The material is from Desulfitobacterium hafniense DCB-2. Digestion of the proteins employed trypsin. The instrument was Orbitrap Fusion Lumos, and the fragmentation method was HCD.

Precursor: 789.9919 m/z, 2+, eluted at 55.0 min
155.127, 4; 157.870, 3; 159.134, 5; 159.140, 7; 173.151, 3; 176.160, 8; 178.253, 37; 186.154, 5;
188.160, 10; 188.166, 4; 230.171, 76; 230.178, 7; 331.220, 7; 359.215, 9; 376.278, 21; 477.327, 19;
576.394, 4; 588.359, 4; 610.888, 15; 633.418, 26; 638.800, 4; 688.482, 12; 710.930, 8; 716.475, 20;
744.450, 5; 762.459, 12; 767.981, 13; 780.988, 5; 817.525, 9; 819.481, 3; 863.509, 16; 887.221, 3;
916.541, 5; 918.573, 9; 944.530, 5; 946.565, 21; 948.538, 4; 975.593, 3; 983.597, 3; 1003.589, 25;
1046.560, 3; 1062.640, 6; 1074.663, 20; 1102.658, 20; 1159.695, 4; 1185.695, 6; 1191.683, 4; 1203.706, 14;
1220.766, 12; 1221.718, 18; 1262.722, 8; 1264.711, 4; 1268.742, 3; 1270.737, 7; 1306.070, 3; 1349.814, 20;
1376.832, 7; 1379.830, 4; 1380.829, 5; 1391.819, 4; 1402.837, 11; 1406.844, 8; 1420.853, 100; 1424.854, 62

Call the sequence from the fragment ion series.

Precursor record: m/z 789.9919 | charge 2+ | neutral mass 1577.969 Da.

y series read C-terminus first; origin at water plus a proton (19.018):
y1 376.278: +357.260 = K(+229.16)
y2 477.327: +101.049 = T
y3 576.394: +99.067 = V
y4 633.418: +57.024 = G
y5 762.459: +129.041 = E
y6 863.509: +101.050 = T
y7 1220.766: +357.257 = K(+229.16)
End of the y ladder to MH+: 358.21 = E with the terminal +229.16

In the b series, reading runs from the N-terminus and begins at a proton (1.007):
b1 359.215: +358.208 = E with the terminal +229.16
b2 716.475: +357.260 = K(+229.16)
b3 817.525: +101.050 = T
b4 946.565: +129.040 = E
b5 1003.589: +57.024 = G
b6 1102.658: +99.069 = V
b7 1203.706: +101.048 = T
Beyond the last b ion, up to the whole peptide (MH+, less water): 357.26 = K(+229.16)

The matching peptide is (+229.16)-EK(+229.16)TEGVTK(+229.16); 1577.960 Da is its calculated mass.

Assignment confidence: 99%
Annotated peaks:
m/z 230.171: intact tag
m/z 633.418: y4
m/z 1003.589: b5
m/z 946.565: b4
m/z 376.278: y1
m/z 1102.658: b6
m/z 716.475: b2
m/z 1074.663: a6
m/z 477.327: y2
m/z 863.509: y6
m/z 610.888: y7++
m/z 1203.706: b7
m/z 1220.766: y7
m/z 762.459: y5
m/z 688.482: a2
m/z 359.215: b1
m/z 817.525: b3
m/z 918.573: a4
m/z 331.220: a1
m/z 1185.695: b7-H2O
m/z 780.988: precursor-H2O++
m/z 744.450: y5-H2O
m/z 576.394: y3
m/z 588.359: internal K(+229.16)TE
m/z 975.593: a5